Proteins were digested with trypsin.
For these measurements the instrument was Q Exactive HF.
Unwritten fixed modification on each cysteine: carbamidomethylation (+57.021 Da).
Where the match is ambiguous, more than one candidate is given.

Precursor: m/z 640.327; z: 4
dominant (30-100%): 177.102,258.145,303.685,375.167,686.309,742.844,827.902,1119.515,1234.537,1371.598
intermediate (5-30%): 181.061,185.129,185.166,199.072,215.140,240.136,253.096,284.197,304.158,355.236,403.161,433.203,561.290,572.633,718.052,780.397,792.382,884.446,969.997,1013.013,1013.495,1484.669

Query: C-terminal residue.
Arginine (R).

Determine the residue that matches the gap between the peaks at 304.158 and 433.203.
A difference of 129.045 is observed; it matches glutamate (E), residue mass 129.043.

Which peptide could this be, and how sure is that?
- ESGFISGLIAVLHDATEQEKEER (confidence 0.90)

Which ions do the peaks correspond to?
y2 +ER at 304.158, y3 +E at 433.203, y4 +K at 561.290, y9 at 1119.515, y10 +D at 1234.537, y11 +H at 1371.598, y11^2 at 686.309, y12 +L at 1484.669, y12^2 at 742.844, y13^2 +V at 792.382, y14^2 +A at 827.902, y15^2 +I at 884.446, y18^2 +SGL at 1013.013, b2-18 at 199.072, b4-18 at 403.161

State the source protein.
histidine kinase (vicK, A0AAX1K2Z0), residues 184 to 206.

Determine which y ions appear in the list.
y2, y3, y4, y9, y10, y11, y12, y13, y14, y15 and y18.

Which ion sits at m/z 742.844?
Ion: y12^2. m/z: 742.844. Corresponds to the last 12 residues (LHDATEQEKEER), charge 2+.